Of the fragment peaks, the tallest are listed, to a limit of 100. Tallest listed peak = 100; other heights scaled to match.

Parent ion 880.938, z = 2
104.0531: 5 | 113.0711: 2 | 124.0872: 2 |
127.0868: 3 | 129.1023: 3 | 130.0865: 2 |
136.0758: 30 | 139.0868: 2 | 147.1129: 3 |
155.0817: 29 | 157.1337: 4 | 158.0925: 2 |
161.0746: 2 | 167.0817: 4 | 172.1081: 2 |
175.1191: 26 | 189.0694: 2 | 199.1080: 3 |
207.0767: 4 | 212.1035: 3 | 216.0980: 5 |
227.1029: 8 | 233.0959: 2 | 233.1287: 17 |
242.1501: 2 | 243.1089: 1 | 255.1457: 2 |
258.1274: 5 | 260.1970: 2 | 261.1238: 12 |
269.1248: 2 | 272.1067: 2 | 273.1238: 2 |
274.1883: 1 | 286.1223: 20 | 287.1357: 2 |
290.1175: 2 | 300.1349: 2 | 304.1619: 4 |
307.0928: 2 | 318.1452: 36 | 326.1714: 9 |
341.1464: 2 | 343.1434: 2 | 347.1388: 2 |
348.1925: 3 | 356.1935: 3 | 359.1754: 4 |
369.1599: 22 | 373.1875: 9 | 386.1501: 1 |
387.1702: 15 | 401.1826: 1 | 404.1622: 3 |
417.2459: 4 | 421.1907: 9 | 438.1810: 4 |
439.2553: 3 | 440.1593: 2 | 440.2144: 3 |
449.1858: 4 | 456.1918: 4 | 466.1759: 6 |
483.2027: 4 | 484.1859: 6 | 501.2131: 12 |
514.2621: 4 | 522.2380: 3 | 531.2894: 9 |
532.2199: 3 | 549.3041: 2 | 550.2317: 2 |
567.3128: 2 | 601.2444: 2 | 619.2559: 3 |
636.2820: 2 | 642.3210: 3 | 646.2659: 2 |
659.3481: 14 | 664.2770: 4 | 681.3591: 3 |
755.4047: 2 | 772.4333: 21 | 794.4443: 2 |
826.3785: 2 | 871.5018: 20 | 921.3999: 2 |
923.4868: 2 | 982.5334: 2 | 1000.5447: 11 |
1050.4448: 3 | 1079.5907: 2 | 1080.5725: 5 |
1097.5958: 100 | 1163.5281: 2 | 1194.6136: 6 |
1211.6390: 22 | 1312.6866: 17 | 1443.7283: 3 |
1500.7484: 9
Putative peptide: YPGMTNPEVIQNLER (0.99)
Modified residues: none
Calculated monoisotopic mass: 1759.8563 Da
Cleavages seen: 13 of 14
Organism: Homo sapiens
Peaks accounted for: {"M immonium": 104.0531, "int. PG-CO": 127.0868, "Y immonium": 136.0758, "int. PG": 155.0817, "y1-NH3": 158.0925, "int. GM-CO": 161.0746, "y1": 175.1191, "int. GM": 189.0694, "int. PE-CO": 199.1080, "int. NP": 212.1035, "int. TN": 216.0980, "int. PE": 227.1029, "int. MT": 233.0959, "a2": 233.1287, "int. IQ": 242.1501, "int. QN": 243.1089, "b2": 261.1238, "int. GMT-H2O": 272.1067, "int. PGM": 286.1223, "y2-NH3": 287.1357, "int. GMT": 290.1175, "b3-H2O": 300.1349, "y2": 304.1619, "b3": 318.1452, "int. PEV": 326.1714, "int. NPE": 341.1464, "int. MTN": 347.1388, "int. IQN": 356.1935, "int. PGMT": 387.1702, "int. GMTN": 404.1622, "y3": 417.2459, "a4": 421.1907, "int. PEVI": 439.2553, "int. NPEV": 440.2144, "b4": 449.1858, "int. PGMTN": 501.2131, "y4-NH3": 514.2621, "a5": 522.2380, "y4": 531.2894, "b5-H2O": 532.2199, "y9²⁺": 549.3041, "b5": 550.2317, "int. PEVIQ": 567.3128, "a6": 636.2820, "y5-NH3": 642.3210, "b6-H2O": 646.2659, "y5": 659.3481, "b6": 664.2770, "int. PEVIQN": 681.3591, "y6-NH3": 755.4047, "y6": 772.4333, "y7": 871.5018, "y8-H2O": 982.5334, "y8": 1000.5447, "y9-H2O": 1079.5907, "y9-NH3": 1080.5725, "y9": 1097.5958, "y10-NH3": 1194.6136, "y10": 1211.6390, "y11": 1312.6866, "y12": 1443.7283, "y13": 1500.7484}

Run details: Sample: Homo sapiens. Fragmentation method: HCD.